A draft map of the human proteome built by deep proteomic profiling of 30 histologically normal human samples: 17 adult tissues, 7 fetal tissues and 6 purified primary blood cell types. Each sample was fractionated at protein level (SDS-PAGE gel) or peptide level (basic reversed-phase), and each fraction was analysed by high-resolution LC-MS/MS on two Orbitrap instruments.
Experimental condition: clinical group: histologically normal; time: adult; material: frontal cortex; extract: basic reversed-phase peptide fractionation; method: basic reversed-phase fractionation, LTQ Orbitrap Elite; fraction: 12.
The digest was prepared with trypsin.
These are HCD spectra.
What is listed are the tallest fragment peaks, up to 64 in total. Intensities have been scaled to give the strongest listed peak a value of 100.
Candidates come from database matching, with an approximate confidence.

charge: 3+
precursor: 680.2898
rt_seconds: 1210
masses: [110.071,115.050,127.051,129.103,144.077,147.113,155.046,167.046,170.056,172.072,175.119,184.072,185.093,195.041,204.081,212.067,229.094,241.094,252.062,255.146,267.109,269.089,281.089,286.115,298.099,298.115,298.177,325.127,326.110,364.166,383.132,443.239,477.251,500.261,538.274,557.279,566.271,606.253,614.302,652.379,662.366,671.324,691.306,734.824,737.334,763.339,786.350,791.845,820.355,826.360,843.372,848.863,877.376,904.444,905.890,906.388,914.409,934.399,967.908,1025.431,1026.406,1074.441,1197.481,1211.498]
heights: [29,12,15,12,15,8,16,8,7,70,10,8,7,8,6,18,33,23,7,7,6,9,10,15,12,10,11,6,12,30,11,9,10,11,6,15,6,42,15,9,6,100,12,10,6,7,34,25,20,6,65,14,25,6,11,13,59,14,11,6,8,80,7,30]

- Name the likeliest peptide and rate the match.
  NGGGGGGGGSGLHC[Carbamidomethyl]AGN[Deamidated]GGGGGGGPR (secure, 99%)

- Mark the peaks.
  175.119  y1
443.239  y5
500.261  y6
557.279  y7
614.302  y8
671.324  y9
786.350  y10
843.372  y11
914.409  y12
1074.441  y13
1211.498  y14
606.253  y14^2+
691.306  y16^2+
734.824  y17^2+
763.339  y18^2+
791.845  y19^2+
820.355  y20^2+
848.863  y21^2+
877.376  y22^2+
905.890  y23^2+
934.399  y24^2+
172.072  b2
229.094  b3
286.115  b4
255.146  y2-NH3
155.046  b2-NH3
212.067  b3-NH3
269.089  b4-NH3
325.127  b5-H2O
326.110  b5-NH3
383.132  b6-NH3
144.077  a2
115.050  int GG
298.099  int HC[Carbamidomethyl]
110.071  imm H
906.388  y23^2+ 13C